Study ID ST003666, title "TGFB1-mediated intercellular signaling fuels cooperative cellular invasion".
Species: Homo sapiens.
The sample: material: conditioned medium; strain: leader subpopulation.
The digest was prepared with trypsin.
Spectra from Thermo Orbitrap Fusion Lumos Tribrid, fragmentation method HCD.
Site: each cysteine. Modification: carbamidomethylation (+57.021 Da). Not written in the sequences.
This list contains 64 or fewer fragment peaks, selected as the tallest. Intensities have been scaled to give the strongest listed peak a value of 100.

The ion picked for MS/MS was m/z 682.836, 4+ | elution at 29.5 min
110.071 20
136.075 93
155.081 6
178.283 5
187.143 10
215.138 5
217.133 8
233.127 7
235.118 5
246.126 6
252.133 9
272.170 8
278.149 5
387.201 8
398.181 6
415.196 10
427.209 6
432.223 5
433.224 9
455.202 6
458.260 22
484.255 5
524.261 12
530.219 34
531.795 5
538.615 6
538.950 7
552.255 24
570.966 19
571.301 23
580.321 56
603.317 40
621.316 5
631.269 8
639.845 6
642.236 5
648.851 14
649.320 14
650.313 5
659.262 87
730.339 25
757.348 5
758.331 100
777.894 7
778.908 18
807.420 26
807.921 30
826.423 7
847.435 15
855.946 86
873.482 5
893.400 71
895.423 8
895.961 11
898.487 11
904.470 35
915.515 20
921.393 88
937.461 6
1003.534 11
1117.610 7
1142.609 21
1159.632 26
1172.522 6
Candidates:
1. REEDEVYPPGPYHPFPNYIRPR (very high)
Modified residues: none
Calculated mass: 2727.3194 Da
Explained intensity: 87%
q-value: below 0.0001
Peak annotations:
mz,ion
758.33,b6
136.08,imm(Y)
921.39,b7
659.26,b5
855.95,y14++
893.40,a7
580.32,y9++
603.32,y15+++
904.47,y15++
530.22,b4
807.92,y13++ isotope
807.42,y13++
1159.63,y9
730.34,a6
552.26,internal PGPYH
571.30,y14+++ isotope
458.26,y7++
1142.61,y9-NH3
110.07,imm(H)
915.52,y7
570.97,y14+++
778.91,y12++
847.44,y14-NH3++
648.85,y10++
898.49,y7-NH3
895.96,y15-NH3++
415.20,b3
252.13,internal PPG
272.17,y2
387.20,a3
631.27,a5
538.95,y13+++ isotope
455.20,internal GPYH
538.62,y13+++
398.18,internal PYH
1172.52,b10
155.08,internal PG
642.24,b5-NH3
235.12,internal HP
531.80,y8++